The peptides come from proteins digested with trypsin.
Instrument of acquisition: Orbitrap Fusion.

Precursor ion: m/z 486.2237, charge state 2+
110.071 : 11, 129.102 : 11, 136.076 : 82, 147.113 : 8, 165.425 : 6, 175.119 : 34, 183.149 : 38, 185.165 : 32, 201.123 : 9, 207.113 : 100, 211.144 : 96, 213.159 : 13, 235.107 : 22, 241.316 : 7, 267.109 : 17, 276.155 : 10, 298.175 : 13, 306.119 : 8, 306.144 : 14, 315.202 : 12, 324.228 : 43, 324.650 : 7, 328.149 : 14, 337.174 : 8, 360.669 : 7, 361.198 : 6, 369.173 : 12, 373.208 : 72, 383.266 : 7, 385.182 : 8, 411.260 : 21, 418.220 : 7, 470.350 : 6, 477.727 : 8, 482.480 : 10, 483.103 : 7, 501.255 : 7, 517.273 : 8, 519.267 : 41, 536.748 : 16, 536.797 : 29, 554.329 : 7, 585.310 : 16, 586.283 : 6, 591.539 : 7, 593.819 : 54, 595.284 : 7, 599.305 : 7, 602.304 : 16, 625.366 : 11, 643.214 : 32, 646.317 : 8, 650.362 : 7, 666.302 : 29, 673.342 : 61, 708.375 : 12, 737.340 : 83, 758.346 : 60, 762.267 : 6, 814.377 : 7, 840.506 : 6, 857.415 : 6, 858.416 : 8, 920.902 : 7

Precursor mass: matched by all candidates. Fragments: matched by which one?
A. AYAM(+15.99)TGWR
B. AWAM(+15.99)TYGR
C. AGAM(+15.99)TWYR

Best fit: A

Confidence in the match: secure, 99%
Fragment matches: 136.076 (imm(Y)), 175.119 (y1+), 207.113 (a2+), 235.107 (b2+), 306.144 (b3+), 324.650 (y5-H2O++), 337.174 (y6-CH4SO++), 361.198 (y2+), 369.173 (y6++), 418.220 (y3+), 501.255 (y4-H2O+), 519.267 (y4+), 602.304 (y5-CH4SO+), 666.302 (y5+), 673.342 (y6-CH4SO+), 737.340 (y6+)